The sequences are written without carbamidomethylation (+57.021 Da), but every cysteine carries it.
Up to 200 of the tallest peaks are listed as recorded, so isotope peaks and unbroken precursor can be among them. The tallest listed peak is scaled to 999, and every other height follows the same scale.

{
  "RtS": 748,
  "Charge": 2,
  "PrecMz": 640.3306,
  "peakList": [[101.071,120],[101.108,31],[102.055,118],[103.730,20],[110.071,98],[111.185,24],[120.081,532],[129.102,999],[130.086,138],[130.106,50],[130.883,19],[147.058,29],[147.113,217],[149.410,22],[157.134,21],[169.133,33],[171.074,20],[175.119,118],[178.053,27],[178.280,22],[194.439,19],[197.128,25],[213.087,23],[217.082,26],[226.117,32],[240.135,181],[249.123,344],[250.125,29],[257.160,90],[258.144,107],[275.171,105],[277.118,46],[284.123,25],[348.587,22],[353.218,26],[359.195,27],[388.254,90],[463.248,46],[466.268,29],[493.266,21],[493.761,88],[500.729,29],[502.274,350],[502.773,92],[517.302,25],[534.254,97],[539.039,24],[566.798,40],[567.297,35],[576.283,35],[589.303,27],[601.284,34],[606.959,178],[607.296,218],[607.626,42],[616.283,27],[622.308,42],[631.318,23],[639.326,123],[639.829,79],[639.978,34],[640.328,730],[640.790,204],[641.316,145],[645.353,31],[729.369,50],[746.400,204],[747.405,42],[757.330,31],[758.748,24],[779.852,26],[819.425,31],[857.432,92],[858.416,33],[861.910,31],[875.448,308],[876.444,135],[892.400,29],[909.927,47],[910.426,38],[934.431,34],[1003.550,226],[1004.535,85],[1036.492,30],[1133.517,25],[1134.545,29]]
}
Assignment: FEKETQELQK - high
Modifications: none
Theoretical neutral mass: 1278.6456 Da
Matched intensity: 69%
Cleavages seen: 9 of 9
Protein: Dynein regulatory complex subunit 7 (DRC7, Q8IY82)
Marked peaks:
m/z 147.113: y1 +K
m/z 275.171: y2 +Q
m/z 388.254: y3 +L
m/z 517.302: y4 +E
m/z 645.353: y5 +Q
m/z 746.400: y6 +T
m/z 875.448: y7 +E
m/z 1003.550: y8 +K
m/z 502.274: y8²⁺
m/z 566.798: y9²⁺ +E
m/z 277.118: b2 +FE
m/z 534.254: b4 +KE
m/z 892.400: b7 +TQE
m/z 129.102: y1-H2O
m/z 130.086: y1-NH3
m/z 257.160: y2-H2O
m/z 258.144: y2-NH3
m/z 729.369: y6-NH3
m/z 857.432: y7-H2O
m/z 858.416: y7-NH3
m/z 493.266: y8-H2O²⁺
m/z 493.761: y8-NH3²⁺
m/z 249.123: a2
m/z 631.318: p-H2O²⁺
m/z 640.328: p²⁺
m/z 359.195: int(KET)
m/z 101.071: immonium Q
m/z 101.108: immonium K
m/z 102.055: immonium E
m/z 120.081: immonium F
m/z 130.106: y1-H2O+i
m/z 250.125: a2+i
m/z 502.773: y8²⁺+i
m/z 567.297: y9²⁺+i
m/z 747.405: y6+i
m/z 876.444: y7+i

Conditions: Sample origin: Homo sapiens. Conditions of this sample: material: ejaculated spermatozoa. The digestion used trypsin. Peptides were fragmented with HCD.